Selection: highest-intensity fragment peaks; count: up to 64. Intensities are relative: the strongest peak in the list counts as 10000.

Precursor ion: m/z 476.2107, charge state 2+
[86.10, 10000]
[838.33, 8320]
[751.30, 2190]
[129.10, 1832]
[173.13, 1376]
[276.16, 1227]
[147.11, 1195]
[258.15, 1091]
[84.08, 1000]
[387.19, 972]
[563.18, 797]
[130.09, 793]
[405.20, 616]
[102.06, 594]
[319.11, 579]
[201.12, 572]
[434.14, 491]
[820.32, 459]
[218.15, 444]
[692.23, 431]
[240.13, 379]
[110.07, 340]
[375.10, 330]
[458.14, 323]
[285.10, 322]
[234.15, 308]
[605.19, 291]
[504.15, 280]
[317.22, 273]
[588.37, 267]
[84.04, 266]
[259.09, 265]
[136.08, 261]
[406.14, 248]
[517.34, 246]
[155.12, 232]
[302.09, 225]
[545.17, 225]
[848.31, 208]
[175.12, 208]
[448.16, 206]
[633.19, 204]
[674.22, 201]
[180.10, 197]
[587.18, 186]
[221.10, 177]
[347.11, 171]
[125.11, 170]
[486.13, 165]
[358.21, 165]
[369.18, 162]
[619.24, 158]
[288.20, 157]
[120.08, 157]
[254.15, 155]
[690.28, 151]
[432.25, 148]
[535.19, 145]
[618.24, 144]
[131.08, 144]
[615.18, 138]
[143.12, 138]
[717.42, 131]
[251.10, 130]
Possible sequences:
  ISN(deam)AEEC(cam)K - 90%
  ISN(deam)AEC(cam)EK - 5%
These differ by one swap of neighbours.
Modifications: deamidation on N3 and carbamidomethylation on C7
Calculated monoisotopic mass: 950.4015 Da
Mass error: +5.6 ppm
Residues whose order the peaks leave open: N3-A4, E5-C7
Peak labels (top candidate):
84.04,imm. E-H2O
84.08,imm. K-NH3
86.10,imm. L/I
102.06,imm. E
129.10,y1-H2O
130.09,y1-NH3
147.11,y1
173.13,a2
201.12,b2
259.09,int(EE)
369.18,b4-H2O
387.19,b4
619.24,y5-NH3
751.30,y6
820.32,y7-H2O
838.33,y7

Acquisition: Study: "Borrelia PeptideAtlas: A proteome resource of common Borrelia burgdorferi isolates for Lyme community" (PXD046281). The biological material was derived from Borreliella burgdorferi. Conditions of this sample: run type: fraction series; strain: B31-5A4; extract: total proteome, high pH reversed-phase fractionation; fraction: fraction 13.